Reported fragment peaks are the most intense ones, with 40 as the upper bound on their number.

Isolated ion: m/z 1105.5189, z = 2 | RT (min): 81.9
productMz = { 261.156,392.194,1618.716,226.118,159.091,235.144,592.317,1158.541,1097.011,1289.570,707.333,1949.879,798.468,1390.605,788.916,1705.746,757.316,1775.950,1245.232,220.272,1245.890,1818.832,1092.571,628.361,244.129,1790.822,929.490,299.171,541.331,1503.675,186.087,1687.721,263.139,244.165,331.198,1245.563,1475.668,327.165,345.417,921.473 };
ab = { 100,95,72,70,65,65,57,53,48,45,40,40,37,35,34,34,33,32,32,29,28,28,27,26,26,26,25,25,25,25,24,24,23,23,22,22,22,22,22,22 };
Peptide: [+42.0106]-MESEDLSGRELTIDSIMNK
Est. probability: 0.90
Competing matches: none
Calculated monoisotopic mass: 2209.0242 Da; Error: -0.5 ppm; Intensity explained: 48%; Bond coverage: 8 of 18; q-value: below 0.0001; Protein: Dual specificity protein kinase TTK (TTK, P33981); Location: 1-19; Organism: Homo sapiens
Peaks accounted for: y2-NH3 244.13; y2 261.16; y3 392.19; y5 592.32; y6 707.33; y14^2 788.92; y8 921.47; parent-NH3^2 1097.01; b11 1289.57; b12 1390.61; b13 1503.68; b14 1618.72; b15-H2O 1687.72; b15 1705.75; b16 1818.83; b17 1949.88

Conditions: Taxon: Homo sapiens. Sample conditions: strain: HEK293; material: cell lysate; extract: GFP-Trap affinity pull-down. Peptides were produced with trypsin as the protease. Spectra were acquired by HCD fragmentation; the instrument was Q Exactive HF-X.